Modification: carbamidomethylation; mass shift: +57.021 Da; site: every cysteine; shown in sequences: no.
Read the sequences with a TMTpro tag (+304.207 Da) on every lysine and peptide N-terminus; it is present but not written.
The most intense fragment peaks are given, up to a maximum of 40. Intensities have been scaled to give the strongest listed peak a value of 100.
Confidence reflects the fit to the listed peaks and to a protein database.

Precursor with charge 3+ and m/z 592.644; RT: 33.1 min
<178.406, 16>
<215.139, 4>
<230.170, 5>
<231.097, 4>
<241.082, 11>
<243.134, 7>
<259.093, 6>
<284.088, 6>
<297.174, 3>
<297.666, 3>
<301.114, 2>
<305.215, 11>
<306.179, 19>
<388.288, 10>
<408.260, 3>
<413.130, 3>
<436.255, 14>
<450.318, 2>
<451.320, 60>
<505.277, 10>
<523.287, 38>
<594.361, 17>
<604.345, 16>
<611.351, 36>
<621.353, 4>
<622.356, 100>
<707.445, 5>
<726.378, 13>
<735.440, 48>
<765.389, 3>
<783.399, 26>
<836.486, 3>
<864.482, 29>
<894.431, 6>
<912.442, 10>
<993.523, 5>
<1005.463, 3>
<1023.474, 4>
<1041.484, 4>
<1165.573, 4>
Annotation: 451.320: y1, 611.351: y2, 306.179: y2 2+, 726.378: y3, 783.399: y4, 912.442: y5, 1041.484: y6, 436.255: b1, 523.287: b2, 622.356: b3, 735.440: b4, 864.482: b5, 993.523: b6, 1165.573: b8, 297.666: y2-NH3 2+, 765.389: y4-H2O, 894.431: y5-H2O, 1023.474: y6-H2O, 505.277: b2-H2O, 604.345: b3-H2O, 408.260: a1, 594.361: a3, 707.445: a4, 836.486: a5, 215.139: int(IE-CO), 231.097: int(EE-CO), 241.082: int(EE-H2O), 243.134: int(IE), 259.093: int(EE), 305.215: cleaved tag
Candidate peptides:
1. MSVIEEGDCK [99%]
Theoretical neutral mass: 1774.9091 Da
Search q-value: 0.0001
Protein match: Glycogen phosphorylase, brain form (PYGB, P11216)
Residues: 429-438
Neutral mass: 1774.910 Da
Residues the ladder does not order: none

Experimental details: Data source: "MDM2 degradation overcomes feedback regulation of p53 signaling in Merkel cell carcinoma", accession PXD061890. This one is from Homo sapiens. Protease for the digest: trypsin. The instrument was Orbitrap Fusion Lumos, and the fragmentation method was HCD.